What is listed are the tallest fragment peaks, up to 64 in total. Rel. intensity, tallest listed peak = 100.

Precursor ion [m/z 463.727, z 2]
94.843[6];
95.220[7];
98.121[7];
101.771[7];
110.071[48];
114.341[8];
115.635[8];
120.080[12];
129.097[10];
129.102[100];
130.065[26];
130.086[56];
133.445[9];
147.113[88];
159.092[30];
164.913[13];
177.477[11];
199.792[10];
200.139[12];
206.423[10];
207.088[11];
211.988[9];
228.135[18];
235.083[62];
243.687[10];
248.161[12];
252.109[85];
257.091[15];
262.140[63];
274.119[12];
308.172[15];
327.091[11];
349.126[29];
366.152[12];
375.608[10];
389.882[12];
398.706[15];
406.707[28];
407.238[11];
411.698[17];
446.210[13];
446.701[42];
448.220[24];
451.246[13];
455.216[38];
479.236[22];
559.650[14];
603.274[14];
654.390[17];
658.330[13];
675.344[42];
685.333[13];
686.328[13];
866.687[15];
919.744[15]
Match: NHNLWDK - 0.99
PTMs: none; Chemical formula: C41H59N13O12; Bonds covered: 6 of 6; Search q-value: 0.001; Protein match: Fused isobutyryl-CoA mutase (icmF, A5FHG1); Location: 364-370; Order not fixed by the main ion series: none
Fragment assignments: imm H (110.071), y1-H2O (129.102), y1-NH3 (130.086), y1 (147.113), imm W (159.092), internal-NL-CO (200.139), internal-NL (228.135), b2-NH3 (235.083), b2 (252.109), y2 (262.140), b3-NH3 (349.126), b3 (366.152), y6++ (406.707), y3 (448.220), precursor-NH3++ (455.216), b4 (479.236), y5 (675.344)

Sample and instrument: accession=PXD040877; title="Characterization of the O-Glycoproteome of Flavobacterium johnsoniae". Sample species: Flavobacterium johnsoniae UW101. The proteins underwent trypsin digestion. Instrument used: Orbitrap Fusion Lumos.